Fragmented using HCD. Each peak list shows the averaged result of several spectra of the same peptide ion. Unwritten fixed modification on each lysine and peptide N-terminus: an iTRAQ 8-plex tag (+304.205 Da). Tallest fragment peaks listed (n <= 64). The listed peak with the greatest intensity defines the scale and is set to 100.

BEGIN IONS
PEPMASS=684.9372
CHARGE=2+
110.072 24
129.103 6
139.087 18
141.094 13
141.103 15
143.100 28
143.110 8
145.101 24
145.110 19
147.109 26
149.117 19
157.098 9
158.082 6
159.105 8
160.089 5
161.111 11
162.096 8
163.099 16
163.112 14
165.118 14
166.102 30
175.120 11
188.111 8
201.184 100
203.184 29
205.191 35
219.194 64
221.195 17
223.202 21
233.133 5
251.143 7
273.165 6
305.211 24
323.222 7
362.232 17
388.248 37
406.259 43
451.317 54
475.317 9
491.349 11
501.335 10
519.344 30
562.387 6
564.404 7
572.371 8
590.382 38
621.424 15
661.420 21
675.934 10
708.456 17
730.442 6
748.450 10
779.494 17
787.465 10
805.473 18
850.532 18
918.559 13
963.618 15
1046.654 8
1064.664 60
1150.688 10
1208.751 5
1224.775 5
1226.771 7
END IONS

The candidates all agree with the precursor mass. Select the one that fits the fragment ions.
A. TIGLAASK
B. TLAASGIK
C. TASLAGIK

B, which is TLAASGIK.

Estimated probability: 99%
Peak identities:
| m/z | ion |
|---|---|
| 451.317 | y1+ +K |
| 564.404 | y2+ +I |
| 621.424 | y3+ +G |
| 708.456 | y4+ +S |
| 779.494 | y5+ +A |
| 850.532 | y6+ +A |
| 963.618 | y7+ +L |
| 406.259 | b1+ +T |
| 519.344 | b2+ +L |
| 590.382 | b3+ +A |
| 661.420 | b4+ +A |
| 748.450 | b5+ +S |
| 805.473 | b6+ +G |
| 918.559 | b7+ +I |
| 501.335 | b2-H2O+ |
| 572.371 | b3-H2O+ |
| 730.442 | b5-H2O+ |
| 787.465 | b6-H2O+ |
| 491.349 | a2+ |
| 562.387 | a3+ |
| 675.934 | precursor-H2O++ |
| 305.211 | tag ion |